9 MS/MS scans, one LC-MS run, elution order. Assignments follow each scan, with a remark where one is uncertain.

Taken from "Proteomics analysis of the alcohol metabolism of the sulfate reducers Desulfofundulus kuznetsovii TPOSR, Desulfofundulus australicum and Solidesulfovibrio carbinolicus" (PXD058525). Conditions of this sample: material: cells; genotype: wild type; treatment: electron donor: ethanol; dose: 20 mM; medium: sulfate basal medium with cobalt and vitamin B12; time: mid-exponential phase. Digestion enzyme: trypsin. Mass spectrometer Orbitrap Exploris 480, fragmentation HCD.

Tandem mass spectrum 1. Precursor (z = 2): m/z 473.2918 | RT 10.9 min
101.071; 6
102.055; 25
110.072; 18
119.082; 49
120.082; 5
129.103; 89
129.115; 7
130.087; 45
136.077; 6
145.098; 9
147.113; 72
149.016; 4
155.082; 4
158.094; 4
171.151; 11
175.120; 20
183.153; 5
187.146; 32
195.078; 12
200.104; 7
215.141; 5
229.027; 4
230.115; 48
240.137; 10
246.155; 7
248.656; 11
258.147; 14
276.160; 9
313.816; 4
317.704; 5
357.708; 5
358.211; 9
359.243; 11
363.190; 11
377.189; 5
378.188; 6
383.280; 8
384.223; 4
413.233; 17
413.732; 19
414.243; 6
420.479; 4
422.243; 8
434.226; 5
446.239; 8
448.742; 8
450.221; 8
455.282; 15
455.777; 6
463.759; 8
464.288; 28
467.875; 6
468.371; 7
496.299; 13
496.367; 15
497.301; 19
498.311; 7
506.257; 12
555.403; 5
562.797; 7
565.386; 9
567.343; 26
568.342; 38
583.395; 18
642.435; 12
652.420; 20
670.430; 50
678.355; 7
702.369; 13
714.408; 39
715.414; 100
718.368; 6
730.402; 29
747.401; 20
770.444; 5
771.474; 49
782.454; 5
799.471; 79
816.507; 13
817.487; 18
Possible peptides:
1. RLLLSSEK | 0.85
Fragment matches:
* 147.11 = y1
* 276.16 = y2
* 363.19 = y3
* 450.22 = y4
* 383.28 = b3
* 496.37 = b4
* 583.40 = b5
* 670.43 = b6
* 799.47 = b7
* 129.10 = y1-H2O
* 130.09 = y1-NH3
* 258.15 = y2-H2O
* 771.47 = y7-H2O
* 565.39 = b5-H2O
* 652.42 = b6-H2O
* 782.45 = b7-NH3
* 129.12 = a1
* 468.37 = a4
* 555.40 = a5
* 642.44 = a6
* 464.29 = prec-H2O++
* 102.06 = E immonium

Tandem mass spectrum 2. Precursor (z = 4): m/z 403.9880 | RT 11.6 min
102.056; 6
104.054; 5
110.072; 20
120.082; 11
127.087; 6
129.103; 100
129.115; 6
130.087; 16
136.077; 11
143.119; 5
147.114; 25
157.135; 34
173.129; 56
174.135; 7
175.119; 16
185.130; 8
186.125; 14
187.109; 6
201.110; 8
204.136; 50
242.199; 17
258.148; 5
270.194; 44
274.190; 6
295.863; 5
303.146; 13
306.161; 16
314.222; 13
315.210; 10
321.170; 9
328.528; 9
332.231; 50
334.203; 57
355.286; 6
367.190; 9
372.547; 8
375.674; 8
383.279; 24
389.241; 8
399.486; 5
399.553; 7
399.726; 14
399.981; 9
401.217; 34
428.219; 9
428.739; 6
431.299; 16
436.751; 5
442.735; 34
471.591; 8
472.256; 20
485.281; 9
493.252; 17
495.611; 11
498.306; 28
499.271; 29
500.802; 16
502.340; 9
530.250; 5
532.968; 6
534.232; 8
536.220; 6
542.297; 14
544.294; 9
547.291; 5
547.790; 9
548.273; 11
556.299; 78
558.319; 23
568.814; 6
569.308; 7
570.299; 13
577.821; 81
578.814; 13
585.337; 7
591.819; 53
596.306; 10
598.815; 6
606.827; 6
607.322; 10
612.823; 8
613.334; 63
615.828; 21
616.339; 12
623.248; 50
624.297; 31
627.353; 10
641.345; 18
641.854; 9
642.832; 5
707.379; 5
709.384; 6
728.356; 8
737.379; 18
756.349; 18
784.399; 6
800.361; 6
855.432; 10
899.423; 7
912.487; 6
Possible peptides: unassigned

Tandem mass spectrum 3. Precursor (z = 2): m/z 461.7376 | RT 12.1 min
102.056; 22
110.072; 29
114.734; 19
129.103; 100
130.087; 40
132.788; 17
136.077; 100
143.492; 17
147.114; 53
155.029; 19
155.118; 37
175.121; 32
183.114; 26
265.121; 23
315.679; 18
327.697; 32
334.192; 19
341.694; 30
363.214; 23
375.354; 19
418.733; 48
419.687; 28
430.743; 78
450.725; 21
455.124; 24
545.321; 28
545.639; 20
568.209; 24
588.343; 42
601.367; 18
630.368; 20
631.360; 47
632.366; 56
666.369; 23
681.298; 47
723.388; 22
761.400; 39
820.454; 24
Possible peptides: no peptide assigned

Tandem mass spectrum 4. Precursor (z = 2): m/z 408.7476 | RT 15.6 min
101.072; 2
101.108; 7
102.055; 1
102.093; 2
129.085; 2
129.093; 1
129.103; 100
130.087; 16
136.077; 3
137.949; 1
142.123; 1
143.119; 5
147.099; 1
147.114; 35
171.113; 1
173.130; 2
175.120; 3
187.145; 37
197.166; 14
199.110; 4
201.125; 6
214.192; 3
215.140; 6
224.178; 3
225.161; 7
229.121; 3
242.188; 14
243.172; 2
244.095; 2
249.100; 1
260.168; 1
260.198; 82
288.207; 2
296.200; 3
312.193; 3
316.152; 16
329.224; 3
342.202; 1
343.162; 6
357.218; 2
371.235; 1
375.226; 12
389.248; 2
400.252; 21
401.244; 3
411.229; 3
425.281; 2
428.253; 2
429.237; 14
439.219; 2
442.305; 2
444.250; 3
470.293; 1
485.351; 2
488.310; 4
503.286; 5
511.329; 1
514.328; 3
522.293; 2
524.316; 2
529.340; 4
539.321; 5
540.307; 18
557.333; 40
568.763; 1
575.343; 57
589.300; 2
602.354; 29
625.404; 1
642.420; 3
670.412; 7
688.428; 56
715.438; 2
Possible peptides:
1. TIVNELK | 0.90
Fragment matches:
* 147.11 = y1
* 260.20 = y2
* 503.29 = y4
* 602.35 = y5
* 715.44 = y6
* 215.14 = b2
* 428.25 = b4
* 129.10 = y1-H2O
* 130.09 = y1-NH3
* 242.19 = y2-H2O
* 243.17 = y2-NH3
* 371.24 = y3-H2O
* 296.20 = b3-H2O
* 411.23 = b4-NH3
* 187.15 = a2
* 343.16 = internal VNE
* 101.11 = K immonium
* 102.06 = E immonium

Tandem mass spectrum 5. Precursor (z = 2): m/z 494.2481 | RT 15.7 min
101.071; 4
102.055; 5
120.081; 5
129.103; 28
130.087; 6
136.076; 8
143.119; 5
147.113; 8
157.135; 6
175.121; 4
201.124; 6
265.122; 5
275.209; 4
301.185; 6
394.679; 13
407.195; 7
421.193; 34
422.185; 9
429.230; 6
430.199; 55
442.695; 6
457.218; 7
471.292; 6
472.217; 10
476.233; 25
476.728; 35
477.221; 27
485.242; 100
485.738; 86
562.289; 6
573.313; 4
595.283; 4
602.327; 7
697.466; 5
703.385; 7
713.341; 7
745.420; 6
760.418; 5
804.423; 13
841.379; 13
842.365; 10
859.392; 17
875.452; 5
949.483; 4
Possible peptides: not identified

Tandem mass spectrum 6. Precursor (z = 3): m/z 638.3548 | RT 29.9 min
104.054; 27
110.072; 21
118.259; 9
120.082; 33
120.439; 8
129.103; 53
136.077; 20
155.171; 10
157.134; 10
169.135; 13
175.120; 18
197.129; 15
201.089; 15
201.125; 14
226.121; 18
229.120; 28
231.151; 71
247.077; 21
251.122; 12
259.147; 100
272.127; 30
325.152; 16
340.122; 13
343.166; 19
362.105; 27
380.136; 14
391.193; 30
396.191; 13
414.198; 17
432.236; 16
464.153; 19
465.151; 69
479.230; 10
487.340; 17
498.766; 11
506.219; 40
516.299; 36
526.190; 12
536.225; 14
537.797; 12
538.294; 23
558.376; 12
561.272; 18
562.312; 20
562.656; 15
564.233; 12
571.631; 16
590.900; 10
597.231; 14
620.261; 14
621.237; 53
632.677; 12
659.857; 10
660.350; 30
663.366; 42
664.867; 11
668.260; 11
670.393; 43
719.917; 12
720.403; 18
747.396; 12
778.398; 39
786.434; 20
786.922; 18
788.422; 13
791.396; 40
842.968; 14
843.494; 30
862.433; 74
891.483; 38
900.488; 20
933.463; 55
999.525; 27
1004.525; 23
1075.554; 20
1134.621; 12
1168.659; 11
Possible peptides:
1. IDIDQKDEIGDLAKALR | 0.90
Fragment matches:
* 175.12 = y1
* 487.34 = y4
* 558.38 = y5
* 843.49 = y8
* 786.43 = y14++
* 842.97 = y15++
* 562.31 = y15+++
* 900.49 = y16++
* 229.12 = b2
* 479.23 = b8++
* 719.92 = y13-H2O++
* 720.40 = y13-NH3++
* 891.48 = y16-H2O++
* 201.13 = a2
* 632.68 = prec-NH3+++
Likely co-fragmented peptide: SDHDAAALDKLDFPPFR [z=3] - y4 516.30, b5 526.19, b6 597.23, y5 663.37, y6 778.40

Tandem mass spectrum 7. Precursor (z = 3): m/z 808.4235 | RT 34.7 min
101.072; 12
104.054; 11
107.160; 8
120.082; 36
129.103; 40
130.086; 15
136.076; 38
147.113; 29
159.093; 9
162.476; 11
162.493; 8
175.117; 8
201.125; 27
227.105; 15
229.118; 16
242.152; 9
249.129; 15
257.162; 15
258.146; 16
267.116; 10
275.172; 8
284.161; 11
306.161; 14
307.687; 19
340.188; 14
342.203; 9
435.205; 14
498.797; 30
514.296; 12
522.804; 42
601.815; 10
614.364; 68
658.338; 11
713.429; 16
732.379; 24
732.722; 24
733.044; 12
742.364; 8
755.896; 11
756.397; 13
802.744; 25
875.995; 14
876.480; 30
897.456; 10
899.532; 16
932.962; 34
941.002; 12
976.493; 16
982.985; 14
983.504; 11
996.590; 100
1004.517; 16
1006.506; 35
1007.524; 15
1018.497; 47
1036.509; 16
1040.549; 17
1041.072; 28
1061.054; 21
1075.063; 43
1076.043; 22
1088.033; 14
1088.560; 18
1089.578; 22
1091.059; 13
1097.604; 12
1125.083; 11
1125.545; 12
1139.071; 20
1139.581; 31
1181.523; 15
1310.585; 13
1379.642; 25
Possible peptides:
1. VEIRDEFFVEDMRQLGALQK | 0.90
Fragment matches:
* 147.11 = y1
* 275.17 = y2
* 522.80 = y9++
* 732.38 = y18+++
* 229.12 = b2
* 342.20 = b3
* 742.36 = b6
* 1036.51 = b8
* 1379.64 = b11
* 982.99 = b16++
* 1018.50 = b17++
* 1139.07 = b19++
* 129.10 = y1-H2O
* 130.09 = y1-NH3
* 257.16 = y2-H2O
* 258.15 = y2-NH3
* 514.30 = y9-NH3++
* 897.46 = y15-NH3++
* 201.13 = a2
* 802.74 = prec-NH3+++
* 242.15 = internal LGA
* 101.07 = Q immonium
* 104.05 = M immonium
* 120.08 = F immonium
* 1139.58 = b19++ isotope
Likely co-fragmented peptide: INKPGGVYM[+15.9949]LPELPSVVPGALTR [z=3] - y1 175.12, y6 614.36, y7 713.43, y9 899.53, b9 976.49, y10 996.59, b10 1089.58

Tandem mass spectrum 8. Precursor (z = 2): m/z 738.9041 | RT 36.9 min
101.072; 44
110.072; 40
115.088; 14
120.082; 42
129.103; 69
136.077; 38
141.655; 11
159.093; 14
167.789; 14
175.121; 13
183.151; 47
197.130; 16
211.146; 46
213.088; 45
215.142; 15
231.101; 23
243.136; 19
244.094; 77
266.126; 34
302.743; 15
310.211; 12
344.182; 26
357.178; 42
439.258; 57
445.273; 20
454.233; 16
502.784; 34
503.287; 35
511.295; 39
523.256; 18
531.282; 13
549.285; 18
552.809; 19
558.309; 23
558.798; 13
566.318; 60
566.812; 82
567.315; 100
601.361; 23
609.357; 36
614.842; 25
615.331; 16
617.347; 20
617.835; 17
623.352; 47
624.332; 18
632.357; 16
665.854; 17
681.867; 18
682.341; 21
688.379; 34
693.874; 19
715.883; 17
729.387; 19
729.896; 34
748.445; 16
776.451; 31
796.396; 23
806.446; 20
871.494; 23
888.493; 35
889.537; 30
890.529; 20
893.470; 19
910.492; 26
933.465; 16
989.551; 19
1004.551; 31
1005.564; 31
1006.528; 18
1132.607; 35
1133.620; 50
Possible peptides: no confident match

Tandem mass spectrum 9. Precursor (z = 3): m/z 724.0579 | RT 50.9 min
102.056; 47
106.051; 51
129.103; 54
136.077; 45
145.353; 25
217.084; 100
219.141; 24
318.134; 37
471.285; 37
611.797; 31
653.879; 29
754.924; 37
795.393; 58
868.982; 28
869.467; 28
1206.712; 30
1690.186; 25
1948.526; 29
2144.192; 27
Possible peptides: none found